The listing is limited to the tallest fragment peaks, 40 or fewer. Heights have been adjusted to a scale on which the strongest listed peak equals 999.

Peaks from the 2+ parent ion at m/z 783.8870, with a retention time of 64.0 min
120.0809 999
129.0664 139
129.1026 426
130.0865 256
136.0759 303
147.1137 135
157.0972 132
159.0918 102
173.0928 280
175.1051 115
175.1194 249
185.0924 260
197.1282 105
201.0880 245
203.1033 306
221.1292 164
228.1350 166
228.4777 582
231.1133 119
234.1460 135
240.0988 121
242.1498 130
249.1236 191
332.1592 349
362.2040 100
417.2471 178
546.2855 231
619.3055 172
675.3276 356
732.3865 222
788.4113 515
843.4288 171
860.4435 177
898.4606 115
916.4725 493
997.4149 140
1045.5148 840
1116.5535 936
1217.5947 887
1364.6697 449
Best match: TTFTAEQLEELER
How sure: high
Close rivals: none found
Mods: none; Mass error: +1.4 ppm; Bond coverage: 10 of 12; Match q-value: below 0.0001; Taxon: Homo sapiens; Observed mass: 1565.759 Da; Order taken from the database: L11-E12
Interpreted peaks:
175.1194 y1
417.2471 y3
546.2855 y4
675.3276 y5
788.4113 y6
916.4725 y7
1045.5148 y8
1116.5535 y9
1217.5947 y10
1364.6697 y11
203.1033 b2
898.4606 y7-H2O
185.0924 b2-H2O
332.1592 b3-H2O
175.1051 a2
173.0928 internal-TA
221.1292 internal-TF-CO
231.1133 internal-TF-H2O
242.1498 internal-QL
249.1236 internal-TF
120.0809 immonium F
Probably co-isolated: EALNLAQM(ox)QEQTLQLEQQSK/3 at m/z 782.73, with y1 147.1137, b2 201.0880, y2 234.1460, y3 362.2040, y5 619.3055, y6 732.3865, y7 860.4435

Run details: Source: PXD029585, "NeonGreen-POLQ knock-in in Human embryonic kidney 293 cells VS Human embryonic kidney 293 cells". Taxon: Homo sapiens. Recorded for this sample: strain: HEK-293T; material: nuclear extract; extract: mNeonGreen-Trap immunoprecipitation. Protease: trypsin. Fragmentation was carried out by HCD, with Orbitrap Exploris 480 as the instrument.